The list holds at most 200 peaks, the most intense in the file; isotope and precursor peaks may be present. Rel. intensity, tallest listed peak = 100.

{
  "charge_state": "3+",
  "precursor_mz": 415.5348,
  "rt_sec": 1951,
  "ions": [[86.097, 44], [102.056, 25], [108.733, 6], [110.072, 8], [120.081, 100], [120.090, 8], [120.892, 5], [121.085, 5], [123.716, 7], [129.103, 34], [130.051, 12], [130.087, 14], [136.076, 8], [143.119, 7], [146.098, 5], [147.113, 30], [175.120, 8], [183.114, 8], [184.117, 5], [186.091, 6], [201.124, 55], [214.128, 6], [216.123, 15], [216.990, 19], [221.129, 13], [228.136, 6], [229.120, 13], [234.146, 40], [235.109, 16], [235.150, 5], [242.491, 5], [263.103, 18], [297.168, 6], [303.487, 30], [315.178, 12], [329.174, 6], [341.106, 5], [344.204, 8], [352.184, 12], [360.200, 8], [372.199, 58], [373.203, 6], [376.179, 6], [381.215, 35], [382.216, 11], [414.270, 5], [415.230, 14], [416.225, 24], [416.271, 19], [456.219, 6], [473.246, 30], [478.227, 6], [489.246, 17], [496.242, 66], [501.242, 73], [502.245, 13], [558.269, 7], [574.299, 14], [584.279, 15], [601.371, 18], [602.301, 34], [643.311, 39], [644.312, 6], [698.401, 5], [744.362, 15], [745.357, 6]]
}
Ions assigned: y(1) = 147.113; y(2) = 234.146; y(3) = 381.215; y(4) = 496.242; y(5) = 643.311; y(6) = 744.362; b(2) = 214.128; b(3) = 315.178; b(4) = 372.199; b(5) = 501.242; y(1)-H2O = 129.103; y(1)-NH3 = 130.087; y(4)-H2O = 478.227; b(3)-H2O = 297.168; b(6)-H2O = 584.279; a(4) = 344.204; a(5) = 473.246; int(FS) = 235.109; int(FD) = 263.103; immonium E = 102.056; immonium F = 120.081; immonium F 13C = 121.085; y(2) 13C = 235.150; b(4) 13C = 373.203; y(3) 13C = 382.216; b(5) 13C = 502.245; y(5) 13C = 644.312
Peptide call: RGTGETFDFSK (confident)
Modified residues: none
Elemental formula: C54H81N15O19
Intensity explained: 58%
Bond coverage: 9 of 10
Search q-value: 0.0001
Protein: Rab GDP dissociation inhibitor (Gdi, Q24349)
Protein's organism: Drosophila melanogaster
Precursor neutral mass: 1243.583 Da
Residues the ladder does not order: R1-G2

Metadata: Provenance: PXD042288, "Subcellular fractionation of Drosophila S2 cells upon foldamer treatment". Sampled organism(s): Drosophila melanogaster. The sample: material: cultured cells; medium: Schneider's Drosophila medium; time: 48 h. The enzyme used for digestion was trypsin. The instrument was Q Exactive HF, and the fragmentation method was HCD.